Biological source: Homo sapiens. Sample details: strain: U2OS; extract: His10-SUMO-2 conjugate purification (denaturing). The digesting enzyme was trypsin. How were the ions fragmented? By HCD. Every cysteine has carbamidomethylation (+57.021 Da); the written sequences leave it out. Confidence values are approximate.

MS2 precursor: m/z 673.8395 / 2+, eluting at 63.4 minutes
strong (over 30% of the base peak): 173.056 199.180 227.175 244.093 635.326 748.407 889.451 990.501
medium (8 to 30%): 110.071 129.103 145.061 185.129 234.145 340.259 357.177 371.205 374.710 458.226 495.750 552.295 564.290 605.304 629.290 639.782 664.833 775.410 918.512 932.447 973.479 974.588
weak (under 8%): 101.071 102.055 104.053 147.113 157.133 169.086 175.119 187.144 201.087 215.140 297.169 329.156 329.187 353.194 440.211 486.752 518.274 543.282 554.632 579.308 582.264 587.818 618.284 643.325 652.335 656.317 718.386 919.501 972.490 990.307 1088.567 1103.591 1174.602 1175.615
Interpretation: (+43.01)-EALTNGLSFHSK
Est. probability: 99%
Modifications: carbamylation on the N-terminus
Explained intensity: 59%
Order taken from the database: none
Fragment assignments: b2+ = 244.093, y9+ = 990.501, b1+ = 173.056, y8+ = 889.451, b3+ = 357.177, y7+ = 775.410, y5+ = 605.304, y1-H2O+ = 129.103, y2+ = 234.145, y9-NH3+ = 973.479, y3+ = 371.205, int(AL) = 185.129, b6+ = 629.290, a1+ = 145.061, p-H2O++ = 664.833, y10++ = 552.295, b4+ = 458.226, Imm-H = 110.071, y9++ = 495.750, y1+ = 147.113, b4-H2O+ = 440.211, y10+ = 1103.591, y11++ = 587.818, y4+ = 518.274, Imm-E = 102.055, int(AL-CO) = 157.133, int(LT-CO) = 187.144, y6+ = 718.386, y3-H2O+ = 353.194, int(LT) = 215.140, y9-H2O+ = 972.490, y9-H2O++ = 486.752